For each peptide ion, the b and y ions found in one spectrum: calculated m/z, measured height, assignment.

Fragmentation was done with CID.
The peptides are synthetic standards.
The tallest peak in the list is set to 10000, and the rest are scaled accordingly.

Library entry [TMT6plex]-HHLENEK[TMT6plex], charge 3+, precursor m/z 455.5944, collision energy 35
504.288 ... 10000 (b(2)+) | 619.361 ... 8799 (y(3)+) | 373.711 ... 7798 (b(4)++) | 309.190 ... 6602 (b(3)++) | 253.163 ... 5400 (y(2)++)
748.404 ... 5200 (y(4)+) | 431.248 ... 5000 (y(5)++) | 505.318 ... 5000 (y(2)+) | 367.229 ... 4099 (b(1)+) | 376.276 ... 3999 (y(1)+)
374.706 ... 3401 (y(4)++) | 495.254 ... 1700 (b(6)++) | 499.777 ... 1600 (y(6)++) | 617.372 ... 1500 (b(3)+) | 746.415 ... 500 (b(4)+)
861.488 ... 400 (y(5)+)

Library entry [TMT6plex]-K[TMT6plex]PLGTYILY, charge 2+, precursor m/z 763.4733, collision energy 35
616.394 ... 10000 (b(7)++) | 672.936 ... 8799 (b(8)++) | 559.852 ... 5200 (b(6)++) | 587.428 ... 1500 (b(1)+) | 478.321 ... 800 (b(5)++)
939.519 ... 600 (y(8)+) | 1118.697 ... 500 (b(6)+) | 1231.781 ... 400 (b(7)+) | 955.634 ... 200 (b(5)+) | 797.565 ... 100 (b(3)+)

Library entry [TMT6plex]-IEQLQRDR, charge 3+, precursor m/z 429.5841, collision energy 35
556.817 ... 10000 (b(7)++) | 408.228 ... 2800 (y(6)++) | 472.297 ... 2000 (b(2)+) | 175.119 ... 1700 (y(1)+) | 600.355 ... 1500 (b(3)+)
343.254 ... 800 (b(1)+) | 499.303 ... 500 (b(6)++) | 344.198 ... 400 (y(5)++) | 290.146 ... 300 (y(2)+) | 713.440 ... 300 (b(4)+)
287.656 ... 200 (y(4)++) | 446.247 ... 100 (y(3)+) | 574.306 ... 100 (y(4)+)

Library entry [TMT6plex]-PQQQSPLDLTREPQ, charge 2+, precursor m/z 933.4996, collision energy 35
1123.594 ... 10000 (b(8)+) | 743.405 ... 8799 (y(6)+) | 811.939 ... 7402 (b(12)++) | 798.431 ... 6099 (b(5)+) | 860.465 ... 4700 (b(13)++)
747.417 ... 2500 (b(11)++) | 711.399 ... 2400 (b(4)+) | 1068.568 ... 2300 (y(9)+) | 1155.600 ... 1899 (y(10)+) | 583.340 ... 1100 (b(3)+)
858.432 ... 900 (y(7)+) | 455.282 ... 800 (b(2)+) | 1008.568 ... 800 (b(7)+) | 1236.679 ... 800 (b(9)+) | 630.321 ... 600 (y(5)+)
770.392 ... 600 (y(13)++) | 1337.726 ... 500 (b(10)+) | 529.273 ... 400 (y(4)+) | 1283.659 ... 400 (y(11)+) | 1411.718 ... 300 (y(12)+)
895.484 ... 200 (b(6)+) | 1493.827 ... 200 (b(11)+) | 1622.870 ... 200 (b(12)+) | 706.362 ... 100 (y(12)++) | 971.516 ... 100 (y(8)+)

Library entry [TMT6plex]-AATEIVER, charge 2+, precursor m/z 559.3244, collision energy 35
602.335 ... 10000 (b(4)+) | 943.530 ... 9702 (b(7)+) | 715.419 ... 8301 (b(5)+) | 516.314 ... 7202 (y(4)+) | 814.487 ... 6401 (b(6)+)
175.119 ... 4199 (y(1)+) | 817.441 ... 3601 (y(7)+) | 301.207 ... 2300 (b(1)+) | 746.404 ... 1600 (y(6)+) | 372.244 ... 1400 (b(2)+)
473.292 ... 1100 (b(3)+) | 645.357 ... 700 (y(5)+) | 304.162 ... 600 (y(2)+) | 403.230 ... 600 (y(3)+) | 373.706 ... 300 (y(6)++)
409.224 ... 100 (y(7)++)

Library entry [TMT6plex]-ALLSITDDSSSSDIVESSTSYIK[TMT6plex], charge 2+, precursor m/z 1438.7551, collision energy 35
1058.593 ... 10000 (b(8)+) | 943.566 ... 6602 (b(7)+) | 1818.917 ... 6602 (y(15)+) | 1521.748 ... 6299 (b(13)+) | 1355.762 ... 5801 (y(10)+)
1014.567 ... 5698 (y(7)+) | 1143.609 ... 5601 (y(8)+) | 1242.678 ... 5000 (y(9)+) | 1634.832 ... 4399 (b(14)+) | 1933.944 ... 3401 (y(16)+)
1733.901 ... 3201 (b(15)+) | 614.407 ... 3000 (b(4)+) | 727.492 ... 2700 (b(5)+) | 927.535 ... 2700 (y(6)+) | 527.375 ... 2200 (b(3)+)
1862.943 ... 2100 (b(16)+) | 828.539 ... 2000 (b(6)+) | 1145.625 ... 2000 (b(9)+) | 840.503 ... 1801 (y(5)+) | 1731.885 ... 1801 (y(14)+)
739.455 ... 1700 (y(4)+) | 1557.821 ... 1500 (y(12)+) | 414.291 ... 1400 (b(2)+) | 652.423 ... 1300 (y(3)+) | 1470.789 ... 1300 (y(11)+)
489.360 ... 1200 (y(2)+) | 1644.853 ... 1100 (y(13)+) | 822.930 ... 1000 (y(13)++) | 1319.689 ... 1000 (b(11)+) | 1406.721 ... 900 (b(12)+)
1232.657 ... 700 (b(10)+) | 1949.975 ... 300 (b(17)+) | 1232.113 ... 200 (y(21)++) | 1024.989 ... 100 (y(17)++) | 1175.571 ... 100 (y(20)++)

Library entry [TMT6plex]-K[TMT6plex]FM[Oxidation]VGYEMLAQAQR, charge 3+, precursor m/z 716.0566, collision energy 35
343.701 ... 10000 (y(6)++) | 665.367 ... 3999 (b(7)++) | 787.430 ... 3999 (b(9)++) | 817.435 ... 3999 (y(7)+) | 573.310 ... 3333 (y(5)+)
686.394 ... 3333 (y(6)+) | 409.221 ... 2666 (y(7)++) | 730.888 ... 2666 (b(8)++) | 822.948 ... 2666 (b(10)++) | 946.477 ... 2666 (y(8)+)
1166.562 ... 2666 (y(10)+) | 441.270 ... 2000 (b(3)++) | 587.428 ... 2000 (b(1)+) | 600.846 ... 2000 (b(6)++) | 886.978 ... 2000 (b(11)++)
986.525 ... 2000 (b(13)++) | 367.752 ... 1333 (b(2)++) | 374.215 ... 1333 (y(3)+) | 490.804 ... 1333 (b(4)++) | 502.273 ... 1333 (y(4)+)
555.274 ... 1333 (y(9)++) | 922.496 ... 1333 (b(12)++) | 1109.541 ... 1333 (y(9)+) | 294.218 ... 667 (b(1)++) | 1265.631 ... 667 (y(11)+)

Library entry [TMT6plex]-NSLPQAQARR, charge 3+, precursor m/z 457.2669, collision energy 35
544.329 ... 10000 (b(3)+) | 598.341 ... 7798 (b(9)++) | 431.245 ... 4900 (b(2)+) | 413.736 ... 3401 (y(7)++) | 175.119 ... 2700 (y(1)+)
513.794 ... 2600 (y(9)++) | 530.316 ... 1400 (y(4)+) | 344.213 ... 1300 (b(1)+) | 402.257 ... 1200 (y(3)+) | 601.353 ... 1200 (y(5)+)
301.180 ... 800 (y(5)++) | 769.441 ... 800 (b(5)+) | 470.278 ... 600 (y(8)++) | 331.220 ... 500 (y(2)+) | 365.209 ... 500 (y(6)++)
201.632 ... 400 (y(3)++) | 265.662 ... 300 (y(4)++) | 729.411 ... 300 (y(6)+) | 826.464 ... 300 (y(7)+) | 840.478 ... 300 (b(6)+)
968.536 ... 200 (b(7)+) | 1039.573 ... 200 (b(8)+) | 166.114 ... 100 (y(2)++) | 641.382 ... 100 (b(4)+)

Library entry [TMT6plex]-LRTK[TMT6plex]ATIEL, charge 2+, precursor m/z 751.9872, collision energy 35
686.440 ... 10000 (b(8)++) | 621.919 ... 2100 (b(7)++) | 565.377 ... 1400 (b(6)++) | 600.403 ... 400 (b(3)+) | 1004.619 ... 400 (y(7)+)
479.334 ... 300 (b(4)++) | 499.355 ... 300 (b(2)+) | 514.853 ... 300 (b(5)++) | 903.571 ... 200 (y(6)+) | 546.313 ... 100 (y(5)+)
580.864 ... 100 (y(8)++) | 1129.746 ... 100 (b(6)+) | 1160.720 ... 100 (y(8)+) | 1242.830 ... 100 (b(7)+)